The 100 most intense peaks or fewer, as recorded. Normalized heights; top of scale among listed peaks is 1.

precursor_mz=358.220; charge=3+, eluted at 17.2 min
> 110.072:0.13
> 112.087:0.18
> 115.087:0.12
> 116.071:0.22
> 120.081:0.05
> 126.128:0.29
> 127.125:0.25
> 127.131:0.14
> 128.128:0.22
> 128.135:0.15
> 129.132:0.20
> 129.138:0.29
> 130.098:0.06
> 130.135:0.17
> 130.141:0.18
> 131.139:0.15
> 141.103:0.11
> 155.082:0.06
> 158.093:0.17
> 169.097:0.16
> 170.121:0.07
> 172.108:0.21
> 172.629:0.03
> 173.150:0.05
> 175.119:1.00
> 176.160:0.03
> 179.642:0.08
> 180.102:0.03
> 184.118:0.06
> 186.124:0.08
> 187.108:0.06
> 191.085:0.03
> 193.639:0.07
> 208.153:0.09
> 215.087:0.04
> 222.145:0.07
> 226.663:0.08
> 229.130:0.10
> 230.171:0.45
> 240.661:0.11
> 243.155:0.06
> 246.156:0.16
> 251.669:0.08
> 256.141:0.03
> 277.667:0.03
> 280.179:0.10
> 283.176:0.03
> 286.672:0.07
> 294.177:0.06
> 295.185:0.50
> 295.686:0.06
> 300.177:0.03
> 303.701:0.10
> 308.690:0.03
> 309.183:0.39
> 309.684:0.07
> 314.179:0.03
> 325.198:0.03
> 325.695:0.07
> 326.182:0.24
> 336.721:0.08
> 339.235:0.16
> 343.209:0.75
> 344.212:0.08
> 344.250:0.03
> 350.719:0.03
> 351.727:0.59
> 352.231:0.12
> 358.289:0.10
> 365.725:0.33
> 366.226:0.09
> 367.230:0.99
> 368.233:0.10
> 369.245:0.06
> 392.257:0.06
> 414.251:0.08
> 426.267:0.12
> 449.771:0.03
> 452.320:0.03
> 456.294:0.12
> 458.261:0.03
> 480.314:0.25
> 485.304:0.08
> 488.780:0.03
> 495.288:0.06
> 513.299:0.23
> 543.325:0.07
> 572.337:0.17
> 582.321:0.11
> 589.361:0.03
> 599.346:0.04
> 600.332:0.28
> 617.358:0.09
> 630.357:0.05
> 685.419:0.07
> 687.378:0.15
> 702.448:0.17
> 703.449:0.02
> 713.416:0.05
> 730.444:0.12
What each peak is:
175.12 y1
246.16 y2
343.21 y3
172.11 y3 2+
456.29 y4
543.33 y5
630.36 y6
687.38 y7
193.64 b1 2+
617.36 b4
309.18 b4 2+
730.44 b5
365.73 b5 2+
414.25 b6 2+
449.77 b7 2+
158.09 y1-NH3
229.13 y2-NH3
325.20 y3-H2O
326.18 y3-NH3
426.27 b2-NH3
513.30 b3-NH3
599.35 b4-H2O
600.33 b4-NH3
300.18 b4-H2O 2+
713.42 b5-NH3
589.36 a4
702.45 a5
141.10 int(PA-CO)
169.10 int(PA)
112.09 Imm-R-NH3
230.17 cleaved tag
126.13 reporter ion
127.13 reporter ion
127.13 reporter ion
128.13 reporter ion
128.14 reporter ion
129.13 reporter ion
129.14 reporter ion
130.14 reporter ion
130.14 reporter ion
131.14 reporter ion
309.68 b4 2+ 13C
344.21 y3 13C
366.23 b5 2+ 13C
703.45 a5 13C
Best hit: (tmt)-RGSSLPAR 99%
Modified residues: a TMT 6/10/11-plex tag on the N-terminus
Elemental formula: C42[13C]4H82N15[15N]O13
Share of listed intensity explained: 58%
Bond coverage: 7 of 7
Precursor neutral mass: 1071.638 Da
Stretches of unproven order: none

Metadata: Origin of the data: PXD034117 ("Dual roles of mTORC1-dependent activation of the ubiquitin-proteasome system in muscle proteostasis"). The biological source of the sample is Mus musculus. The sample: material: skeletal muscle. Enzyme used for proteolysis: trypsin. Instrument of acquisition: Q Exactive HF.